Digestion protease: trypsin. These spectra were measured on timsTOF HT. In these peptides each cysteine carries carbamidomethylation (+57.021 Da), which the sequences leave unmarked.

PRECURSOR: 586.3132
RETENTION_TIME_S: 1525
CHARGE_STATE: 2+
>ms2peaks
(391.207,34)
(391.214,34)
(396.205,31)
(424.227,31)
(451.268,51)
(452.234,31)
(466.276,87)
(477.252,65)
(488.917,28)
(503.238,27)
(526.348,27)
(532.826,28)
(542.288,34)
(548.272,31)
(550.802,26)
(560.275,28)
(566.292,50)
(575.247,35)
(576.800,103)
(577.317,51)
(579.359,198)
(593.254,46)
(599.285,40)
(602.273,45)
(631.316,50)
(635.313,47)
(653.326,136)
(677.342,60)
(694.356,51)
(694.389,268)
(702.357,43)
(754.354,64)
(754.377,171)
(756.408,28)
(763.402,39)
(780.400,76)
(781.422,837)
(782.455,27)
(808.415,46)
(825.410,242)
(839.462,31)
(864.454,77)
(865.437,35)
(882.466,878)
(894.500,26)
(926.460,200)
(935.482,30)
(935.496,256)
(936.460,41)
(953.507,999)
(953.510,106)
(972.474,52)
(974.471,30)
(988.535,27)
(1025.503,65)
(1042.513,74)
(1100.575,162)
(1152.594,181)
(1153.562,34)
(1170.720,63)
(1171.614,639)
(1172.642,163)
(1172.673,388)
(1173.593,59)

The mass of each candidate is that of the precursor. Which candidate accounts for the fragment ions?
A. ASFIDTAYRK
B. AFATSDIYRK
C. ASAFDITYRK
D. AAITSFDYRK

(B)
Matched b and y ions: 4 for A, 11 for B, 3 for C and 3 for D.

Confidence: high, 99%
Ions assigned: {"391.214": "y6++", "466.276": "y3", "477.252": "y8++", "575.247": "b6-H2O", "579.359": "y4", "593.254": "b6", "694.389": "y5", "763.402": "y6-H2O", "781.422": "y6", "864.454": "y7-H2O", "865.437": "y7-NH3", "882.466": "y7", "935.496": "y8-H2O", "953.507": "y8", "1025.503": "b9", "1100.575": "y9", "1171.614": "precursor"}